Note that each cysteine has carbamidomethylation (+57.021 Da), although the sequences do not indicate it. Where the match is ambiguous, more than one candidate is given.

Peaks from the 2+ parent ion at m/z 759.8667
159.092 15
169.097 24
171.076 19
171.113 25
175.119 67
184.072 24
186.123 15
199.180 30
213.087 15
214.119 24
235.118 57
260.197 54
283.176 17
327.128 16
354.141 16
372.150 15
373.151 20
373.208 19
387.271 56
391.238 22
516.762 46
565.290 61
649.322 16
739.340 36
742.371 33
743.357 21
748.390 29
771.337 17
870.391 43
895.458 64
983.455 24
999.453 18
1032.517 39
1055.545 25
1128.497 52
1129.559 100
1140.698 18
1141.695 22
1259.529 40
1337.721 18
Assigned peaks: 184.072 is b3-H2O, 235.118 is internal-PH, 260.197 is y2, 372.150 is b5-H2O, 391.238 is y3, 516.762 is y8++, 565.290 is y9++, 649.322 is y5, 739.340 is internal-PHFVEE, 748.390 is y6, 771.337 is b8, 895.458 is y7, 999.453 is b10, 1032.517 is y8, 1128.497 is b11, 1259.529 is b12
Peptide call: GSGSTPHFVEEMLK (very strong, 99%)
Molecular formula: C66H103N17O22S
Monoisotopic mass: 1517.7184 Da
Mass error: +0.3 ppm
Share of listed intensity explained: 46%
Bonds covered: 8 of 13
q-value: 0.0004
From protein: Extra-cytoplasmic Solute Receptor (bug, Q1LIS8)
Residues: 160-173
Protein's organism: Cupriavidus metallidurans

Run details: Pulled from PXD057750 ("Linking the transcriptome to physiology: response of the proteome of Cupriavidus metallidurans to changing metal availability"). This sample is of Cupriavidus metallidurans CH34 origin. Sample conditions: medium: Tris-buffered mineral salt medium with sodium gluconate. Proteolysis: trypsin. The spectra come from Orbitrap Exploris 480, and fragmentation was by HCD.